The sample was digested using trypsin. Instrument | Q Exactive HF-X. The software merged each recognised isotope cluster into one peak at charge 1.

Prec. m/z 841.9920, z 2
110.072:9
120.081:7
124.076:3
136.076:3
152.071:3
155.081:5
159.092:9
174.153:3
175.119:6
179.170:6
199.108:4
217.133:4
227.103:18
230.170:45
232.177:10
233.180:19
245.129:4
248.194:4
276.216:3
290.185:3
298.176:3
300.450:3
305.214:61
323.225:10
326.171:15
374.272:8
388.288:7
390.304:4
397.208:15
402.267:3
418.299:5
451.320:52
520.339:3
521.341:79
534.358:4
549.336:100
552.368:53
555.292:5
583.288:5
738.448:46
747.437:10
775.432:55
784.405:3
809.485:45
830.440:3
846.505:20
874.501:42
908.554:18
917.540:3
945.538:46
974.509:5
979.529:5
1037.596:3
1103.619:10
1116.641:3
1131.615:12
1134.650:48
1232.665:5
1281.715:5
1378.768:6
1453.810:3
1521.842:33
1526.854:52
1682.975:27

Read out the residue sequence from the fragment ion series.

The precursor's neutral mass is 1681.969 Da, given m/z 841.9920 and charge 2+.

Take water plus a proton (19.018) as the start and read the y series from the C-terminus:
y1 451.320: +432.302 = K(+304.21)
y2 552.368: +101.048 = T
y3 738.448: +186.080 = W
y4 809.485: +71.037 = A
y5 908.554: +99.069 = V
y6 1037.596: +129.042 = E
y7 1134.650: +97.054 = P
y8 1281.715: +147.065 = F
From the final y ion to the full peptide (MH+): 401.26 = P with the terminal +304.21

b ions, from the N-terminus, starting at a proton (1.007):
b1 402.267: +401.260 = P with the terminal +304.21
b2 549.336: +147.069 = F
b4 775.432: +226.096 = perhaps E + P (order unknown)
b5 874.501: +99.069 = V
b6 945.538: +71.037 = A
b7 1131.615: +186.077 = W
b8 1232.665: +101.050 = T
From: last b ion; to: whole peptide (MH+ - H2O); difference: 432.30 = K(+304.21)

The peptide that matches is [+304.2071]-PFPEVAWTK[+304.2071], with a calculated mass of 1681.969 Da.

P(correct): 0.99
Peak assignments: 451.320 [y1], 552.368 [y2], 738.448 [y3], 809.485 [y4], 908.554 [y5], 1037.596 [y6], 1134.650 [y7], 1281.715 [y8], 402.267 [b1], 549.336 [b2], 775.432 [b4], 874.501 [b5], 945.538 [b6], 1131.615 [b7], 1232.665 [b8], 534.358 [y2-H2O], 1116.641 [y7-H2O], 374.272 [a1], 521.341 [a2], 747.437 [a4], 846.505 [a5], 917.540 [a6], 1103.619 [a7], 1682.975 [prec], 199.108 [internal-PE-CO], 217.133 [internal-FP-CO], 227.103 [internal-PE], 245.129 [internal-FP], 326.171 [internal-PEV], 397.208 [internal-PEVA], 583.288 [internal-PEVAW], 120.081 [Imm-F], 159.092 [Imm-W], 305.214 [tag ion]